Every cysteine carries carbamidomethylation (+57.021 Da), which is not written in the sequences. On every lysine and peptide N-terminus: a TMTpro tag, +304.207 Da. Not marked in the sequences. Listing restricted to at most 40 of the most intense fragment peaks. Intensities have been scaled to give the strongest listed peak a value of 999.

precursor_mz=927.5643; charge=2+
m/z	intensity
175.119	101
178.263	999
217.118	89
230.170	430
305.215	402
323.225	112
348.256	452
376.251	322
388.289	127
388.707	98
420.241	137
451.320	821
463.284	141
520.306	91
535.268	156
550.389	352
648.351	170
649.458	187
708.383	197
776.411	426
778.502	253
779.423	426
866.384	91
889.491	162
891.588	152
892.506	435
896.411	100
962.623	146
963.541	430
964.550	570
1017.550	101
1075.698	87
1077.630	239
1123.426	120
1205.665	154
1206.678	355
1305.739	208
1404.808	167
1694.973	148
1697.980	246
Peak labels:
y(1) +K 451.320
y(2) +V 550.389
y(3) +V 649.458
y(4) +E 778.502
y(5) +I 891.588
y(6) +A 962.623
y(7) +L 1075.698
b(1) +A 376.251
b(2) +S 463.284
b(3) +G 520.306
b(5) +ST 708.383
b(6) +A 779.423
b(7) +L 892.506
b(8) +A 963.541
b(10) +IE 1205.665
a(1) 348.256
whole tag 305.215
Suggested sequence: ASGSTALAIEVVK - 99%
Chemical formula: C70[13C]14H146N16[15N]4O25 | Precursor mass error: +1.2 ppm | Share of listed intensity explained: 49% | Cleavages seen: 11 of 12 | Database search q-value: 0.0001 | Precursor neutral mass: 1853.114 Da

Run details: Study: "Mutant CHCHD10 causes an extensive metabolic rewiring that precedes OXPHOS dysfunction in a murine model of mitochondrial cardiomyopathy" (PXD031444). The specimen is from Mus musculus. Protein cleavage by trypsin. MS/MS on Orbitrap Fusion Lumos, fragmentation by HCD.